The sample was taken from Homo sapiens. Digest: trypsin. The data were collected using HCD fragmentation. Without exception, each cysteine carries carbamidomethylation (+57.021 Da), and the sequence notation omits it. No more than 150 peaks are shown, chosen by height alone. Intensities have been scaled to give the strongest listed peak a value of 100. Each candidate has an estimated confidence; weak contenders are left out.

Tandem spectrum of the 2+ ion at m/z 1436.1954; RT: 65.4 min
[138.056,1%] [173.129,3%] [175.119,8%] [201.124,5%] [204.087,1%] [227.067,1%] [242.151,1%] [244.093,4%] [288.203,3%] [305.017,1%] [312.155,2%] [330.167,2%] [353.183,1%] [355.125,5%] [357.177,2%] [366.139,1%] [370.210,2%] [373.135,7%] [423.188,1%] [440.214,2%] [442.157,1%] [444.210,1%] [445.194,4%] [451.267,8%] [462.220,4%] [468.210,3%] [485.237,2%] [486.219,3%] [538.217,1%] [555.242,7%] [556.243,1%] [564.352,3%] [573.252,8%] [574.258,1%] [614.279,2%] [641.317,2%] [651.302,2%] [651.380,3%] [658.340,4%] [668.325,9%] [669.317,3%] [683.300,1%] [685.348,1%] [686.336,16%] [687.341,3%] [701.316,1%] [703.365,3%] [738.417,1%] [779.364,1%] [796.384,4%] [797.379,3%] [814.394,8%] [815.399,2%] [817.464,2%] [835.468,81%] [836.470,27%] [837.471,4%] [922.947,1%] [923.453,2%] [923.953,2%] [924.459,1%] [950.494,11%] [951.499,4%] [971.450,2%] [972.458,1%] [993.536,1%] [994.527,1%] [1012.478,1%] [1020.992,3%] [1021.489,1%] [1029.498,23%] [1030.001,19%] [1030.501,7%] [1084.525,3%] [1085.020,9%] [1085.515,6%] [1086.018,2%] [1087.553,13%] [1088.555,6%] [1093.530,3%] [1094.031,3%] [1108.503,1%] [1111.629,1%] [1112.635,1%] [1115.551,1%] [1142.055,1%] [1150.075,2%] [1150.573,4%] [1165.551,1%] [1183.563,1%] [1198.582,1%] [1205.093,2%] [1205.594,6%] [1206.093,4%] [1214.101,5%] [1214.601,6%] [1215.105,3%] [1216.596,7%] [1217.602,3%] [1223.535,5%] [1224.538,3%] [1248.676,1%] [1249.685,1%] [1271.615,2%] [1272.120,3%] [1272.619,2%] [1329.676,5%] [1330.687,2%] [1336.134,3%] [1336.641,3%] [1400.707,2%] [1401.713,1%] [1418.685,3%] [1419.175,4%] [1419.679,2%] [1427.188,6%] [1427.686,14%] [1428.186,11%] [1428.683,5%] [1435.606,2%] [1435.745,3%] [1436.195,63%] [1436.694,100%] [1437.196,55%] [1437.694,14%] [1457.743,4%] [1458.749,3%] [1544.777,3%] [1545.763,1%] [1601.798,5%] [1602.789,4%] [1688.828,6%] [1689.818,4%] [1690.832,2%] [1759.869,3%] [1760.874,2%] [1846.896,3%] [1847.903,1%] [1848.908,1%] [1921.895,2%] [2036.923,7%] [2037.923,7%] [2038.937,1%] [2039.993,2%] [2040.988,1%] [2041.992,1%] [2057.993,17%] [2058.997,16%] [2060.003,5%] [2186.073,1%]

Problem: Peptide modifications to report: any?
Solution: No, none to report.

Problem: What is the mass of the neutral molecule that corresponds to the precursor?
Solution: 2870.376 Da, which is the difference m/z − 1.00728 multiplied by 2.

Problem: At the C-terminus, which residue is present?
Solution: Arginine (R)

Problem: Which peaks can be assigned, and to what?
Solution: 175.119 [y1+], 288.203 [y2+], 451.267 [y3+], 564.352 [y4+], 651.380 [y5+], 738.417 [y6+], 835.468 [y7+], 950.494 [y8+], 1087.553 [y9+], 1216.596 [y10+], 1329.676 [y11+], 1400.707 [y12+], 1457.743 [y13+], 1544.777 [y14+], 1601.798 [y15+], 1688.828 [y16+], 1759.869 [y17+], 1846.896 [y18+], 2057.993 [y20+], 1029.498 [y20++], 1093.530 [y21++], 1150.075 [y22++], 1214.101 [y23++], 1271.615 [y24++], 1336.134 [y25++], 201.124 [b2+], 330.167 [b3+], 445.194 [b4+], 573.252 [b5+], 686.336 [b6+], 814.394 [b7+], 1183.563 [b11+], 1921.895 [b19+], 2036.923 [b20+], 817.464 [y7-H2O+], 1198.582 [y10-H2O+], 2039.993 [y20-H2O+], 1020.992 [y20-NH3++], 1084.525 [y21-H2O++], 1085.020 [y21-NH3++], 1205.093 [y23-H2O++], 1205.594 [y23-NH3++], 312.155 [b3-H2O+], 555.242 [b5-H2O+], 668.325 [b6-H2O+], 796.384 [b7-H2O+], 1165.551 [b11-H2O+], 173.129 [a2+], 658.340 [a6+], 1427.188 [parent-H2O++], 1427.686 [parent-NH3++], 1436.195 [parent++], 242.151 [int(QL)], 244.093 [int(DQ)], 355.125 [int(EDQ-H2O)], 357.177 [int(DQL)], 370.210 [int(QLQ)], 373.135 [int(EDQ)], 485.237 [int(DQLQ)], 486.219 [int(IEDQ)], 556.243 [b5-H2O+ 13C], 574.258 [b5+ 13C], 687.341 [b6+ 13C], 815.399 [b7+ 13C], 836.470 [y7+ 13C], 837.471 [y7+ 13C2], 951.499 [y8+ 13C], 1021.489 [y20-NH3++ 13C], 1030.001 [y20++ 13C], 1030.501 [y20++ 13C2], 1085.515 [y21-NH3++ 13C], 1086.018 [y21-NH3++ 13C2], 1088.555 [y9+ 13C], 1094.031 [y21++ 13C], 1150.573 [y22++ 13C], 1206.093 [y23-NH3++ 13C], 1214.601 [y23++ 13C], 1215.105 [y23++ 13C2], 1217.602 [y10+ 13C], 1272.120 [y24++ 13C], 1272.619 [y24++ 13C2], 1330.687 [y11+ 13C], 1336.641 [y25++ 13C], 1401.713 [y12+ 13C], 1428.186 [parent-NH3++ 13C], 1428.683 [parent-NH3++ 13C2], 1436.694 [parent++ 13C], 1437.196 [parent++ 13C2], 1437.694 [parent++ 13C3], 1458.749 [y13+ 13C], 1602.789 [y15+ 13C], 1689.818 [y16+ 13C], 1690.832 [y16+ 13C2], 1760.874 [y17+ 13C], 1847.903 [y18+ 13C], 1848.908 [y18+ 13C2], 2037.923 [b20+ 13C], 2038.937 [b20+ 13C2], 2040.988 [y20-H2O+ 13C], 2041.992 [y20-H2O+ 13C2], 2058.997 [y20+ 13C], 2060.003 [y20+ 13C2]

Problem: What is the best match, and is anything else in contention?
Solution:
* SIEDQLQPNSASGSGALEHDPSSIYLR: 99%

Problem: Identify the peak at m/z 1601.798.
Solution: m/z 1601.798 is due to y15+, that is, the last 15 residues (GSGALEHDPSSIYLR), charge 1+.

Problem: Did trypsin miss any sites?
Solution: None.